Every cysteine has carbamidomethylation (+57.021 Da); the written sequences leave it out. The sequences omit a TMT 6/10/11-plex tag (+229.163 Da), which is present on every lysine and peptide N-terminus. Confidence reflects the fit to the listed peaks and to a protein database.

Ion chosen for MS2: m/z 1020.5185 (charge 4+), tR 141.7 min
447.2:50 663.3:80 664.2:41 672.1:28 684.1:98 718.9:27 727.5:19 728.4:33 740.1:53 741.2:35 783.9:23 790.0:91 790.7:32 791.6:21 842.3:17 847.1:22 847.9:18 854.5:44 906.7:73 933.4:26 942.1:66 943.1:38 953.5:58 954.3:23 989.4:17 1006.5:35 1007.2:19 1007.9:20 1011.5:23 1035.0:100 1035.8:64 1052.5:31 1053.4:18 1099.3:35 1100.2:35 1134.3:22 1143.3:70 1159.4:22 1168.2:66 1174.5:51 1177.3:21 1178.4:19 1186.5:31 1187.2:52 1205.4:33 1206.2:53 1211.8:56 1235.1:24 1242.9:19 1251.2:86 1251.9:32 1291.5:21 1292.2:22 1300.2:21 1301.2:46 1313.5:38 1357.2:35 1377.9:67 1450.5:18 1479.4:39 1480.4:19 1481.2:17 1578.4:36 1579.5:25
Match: LASGNPAIVQDAIVESSEGEATQQEPEHGEDTIAK [99%]
Mods: only the fixed ones | Error: +1.6 ppm | Intensity explained: 38% | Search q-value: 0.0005 | From protein: WD repeat and FYVE domain-containing protein 3 (Wdfy3, Q6VNB8) | Order not shown by the fragments: L1-G4, P6-I8, D11-A12, S17-E18, G19-Q24, P26-I33, A34-K35
Fragment assignments: 447.2 -> y2 +AK; 663.3 -> y10^2+; 1035.0 -> y17^2+; 1143.3 -> y19^2+ +SE; 1186.5 -> y20^2+ +S; 1251.2 -> y21^2+ +E; 1300.2 -> y22^2+ +V; 1357.2 -> y23^2+ +I; 1450.5 -> y25^2+ +DA; 1174.5 -> y31^3+; 672.1 -> b5; 953.5 -> b8 +PAI; 1052.5 -> b9 +V; 1479.4 -> b13; 1313.5 -> b24^2+; 1377.9 -> b25^2+ +E; 1177.3 -> y20-H2O^2+; 1291.5 -> y22-H2O^2+; 1006.5 -> y16^2+ or b18^2+; 1099.3 -> y8 or y18^2+; 1053.4 -> b9 M+1; 1480.4 -> b13 M+1

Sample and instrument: The study covers Homo sapiens and Mus musculus. Conditions of this sample: material: hippocampus; tmt channels: Ubqln2 knockout and wild type littermates mixed; method: TMT10-plex SPS-MS3, Orbitrap Fusion; fraction: 8. The protein sample was treated with trypsin for digestion. Method used for fragmentation: CID. Fragment masses are of low resolution, good to about 0.5 m/z.